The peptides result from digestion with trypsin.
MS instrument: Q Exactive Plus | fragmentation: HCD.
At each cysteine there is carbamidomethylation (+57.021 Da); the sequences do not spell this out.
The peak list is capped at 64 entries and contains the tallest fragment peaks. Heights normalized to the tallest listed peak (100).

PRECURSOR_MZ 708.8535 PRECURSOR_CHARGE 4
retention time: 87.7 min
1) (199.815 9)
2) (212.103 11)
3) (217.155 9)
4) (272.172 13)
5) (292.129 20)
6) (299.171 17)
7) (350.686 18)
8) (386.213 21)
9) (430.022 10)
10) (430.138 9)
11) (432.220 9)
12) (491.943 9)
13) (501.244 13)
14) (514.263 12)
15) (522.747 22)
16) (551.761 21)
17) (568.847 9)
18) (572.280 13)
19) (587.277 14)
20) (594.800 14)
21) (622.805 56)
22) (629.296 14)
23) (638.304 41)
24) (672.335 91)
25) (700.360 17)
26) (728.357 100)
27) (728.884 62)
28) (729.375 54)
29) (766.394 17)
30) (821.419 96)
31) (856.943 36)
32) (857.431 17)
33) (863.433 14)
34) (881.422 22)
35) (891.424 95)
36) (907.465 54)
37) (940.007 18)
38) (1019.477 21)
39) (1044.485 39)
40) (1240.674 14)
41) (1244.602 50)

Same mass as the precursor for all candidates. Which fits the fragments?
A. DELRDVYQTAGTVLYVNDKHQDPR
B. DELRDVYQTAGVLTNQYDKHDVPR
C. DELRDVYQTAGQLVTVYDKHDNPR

C: DELRDVYQTAGQLVTVYDKHDNPR. Matches among the b and y ions: 10 for A, 10 for B and 22 for C.

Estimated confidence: high
Marked peaks: 272.172 = y2+ +PR | 386.213 = y3+ +N | 501.244 = y4+ +D | 638.304 = y5+ +H | 766.394 = y6+ +K | 881.422 = y7+ +D | 1044.485 = y8+ +Y | 522.747 = y8++ | 572.280 = y9++ +V | 1244.602 = y10+ +T | 622.805 = y10++ | 672.335 = y11++ +V | 728.884 = y12++ +L | 821.419 = y14++ +GQ | 856.943 = y15++ +A | 907.465 = y16++ +T | 863.433 = y22+++ | 514.263 = b4+ | 629.296 = b5+ +D | 728.357 = b6+ +V | 891.424 = b7+ +Y | 1019.477 = b8+ +Q | 551.761 = b9-H2O++ | 587.277 = b10-H2O++ | 700.360 = a6+ | 212.103 = int(NP) | 292.129 = int(YQ) | 299.171 = int(GQL)